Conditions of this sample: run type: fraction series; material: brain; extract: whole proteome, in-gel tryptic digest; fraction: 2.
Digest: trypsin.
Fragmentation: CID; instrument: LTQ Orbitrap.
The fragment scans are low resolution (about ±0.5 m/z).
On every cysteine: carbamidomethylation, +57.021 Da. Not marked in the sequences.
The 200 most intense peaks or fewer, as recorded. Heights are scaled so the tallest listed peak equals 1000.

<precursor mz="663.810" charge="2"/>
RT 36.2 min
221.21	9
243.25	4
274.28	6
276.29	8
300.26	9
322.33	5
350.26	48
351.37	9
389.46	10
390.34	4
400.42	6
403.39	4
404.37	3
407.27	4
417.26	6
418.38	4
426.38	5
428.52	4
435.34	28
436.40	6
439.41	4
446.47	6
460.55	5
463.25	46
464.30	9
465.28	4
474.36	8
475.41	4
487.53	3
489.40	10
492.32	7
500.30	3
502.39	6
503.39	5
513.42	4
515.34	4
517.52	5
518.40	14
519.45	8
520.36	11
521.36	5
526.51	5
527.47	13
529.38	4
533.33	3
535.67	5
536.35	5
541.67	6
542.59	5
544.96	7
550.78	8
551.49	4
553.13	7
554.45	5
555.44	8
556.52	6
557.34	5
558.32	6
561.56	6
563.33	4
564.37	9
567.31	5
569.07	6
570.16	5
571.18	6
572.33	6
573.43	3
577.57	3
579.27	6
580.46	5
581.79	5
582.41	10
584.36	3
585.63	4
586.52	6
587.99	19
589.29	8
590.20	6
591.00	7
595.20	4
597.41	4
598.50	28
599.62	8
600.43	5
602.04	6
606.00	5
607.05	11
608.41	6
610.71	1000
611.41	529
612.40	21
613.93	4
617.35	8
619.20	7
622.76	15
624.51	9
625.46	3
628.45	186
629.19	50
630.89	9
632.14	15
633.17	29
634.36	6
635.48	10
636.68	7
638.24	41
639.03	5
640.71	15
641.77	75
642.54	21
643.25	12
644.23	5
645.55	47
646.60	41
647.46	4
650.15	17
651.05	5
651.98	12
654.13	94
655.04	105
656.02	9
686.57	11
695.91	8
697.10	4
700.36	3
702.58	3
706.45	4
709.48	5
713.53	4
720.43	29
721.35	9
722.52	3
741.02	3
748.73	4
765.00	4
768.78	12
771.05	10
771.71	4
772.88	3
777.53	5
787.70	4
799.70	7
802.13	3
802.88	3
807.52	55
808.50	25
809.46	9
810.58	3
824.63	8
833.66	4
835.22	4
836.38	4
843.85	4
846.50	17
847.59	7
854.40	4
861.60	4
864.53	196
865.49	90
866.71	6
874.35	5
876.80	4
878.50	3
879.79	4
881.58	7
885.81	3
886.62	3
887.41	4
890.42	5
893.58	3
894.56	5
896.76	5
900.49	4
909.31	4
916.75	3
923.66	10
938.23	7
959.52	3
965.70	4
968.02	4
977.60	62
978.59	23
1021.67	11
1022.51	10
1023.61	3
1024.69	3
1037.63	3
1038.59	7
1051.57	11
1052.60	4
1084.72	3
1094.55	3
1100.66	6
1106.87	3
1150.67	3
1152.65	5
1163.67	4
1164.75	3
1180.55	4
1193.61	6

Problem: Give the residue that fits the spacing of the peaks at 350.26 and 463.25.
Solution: The gap equals 112.99 and corresponds to leucine or isoleucine (L/I), which has a residue mass of 113.08.

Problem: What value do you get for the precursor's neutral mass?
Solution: Neutral mass = 2 × (m/z − 1.00728) = 1325.605 Da.

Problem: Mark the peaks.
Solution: 720.43 [y(6)], 807.52 [y(7)], 864.53 [y(8)], 977.60 [y(9)], 350.26 [b(3)], 463.25 [b(4)], 435.34 [a(4)], 655.04 [precursor-H2O 2+], 351.37 [b(3) iso1], 464.30 [b(4) iso1], 721.35 [y(6) iso1], 808.50 [y(7) iso1], 865.49 [y(8) iso1], 978.59 [y(9) iso1]

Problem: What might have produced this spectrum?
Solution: YGEIGSSDEITR - 99%

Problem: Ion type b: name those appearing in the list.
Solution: b3 and b4.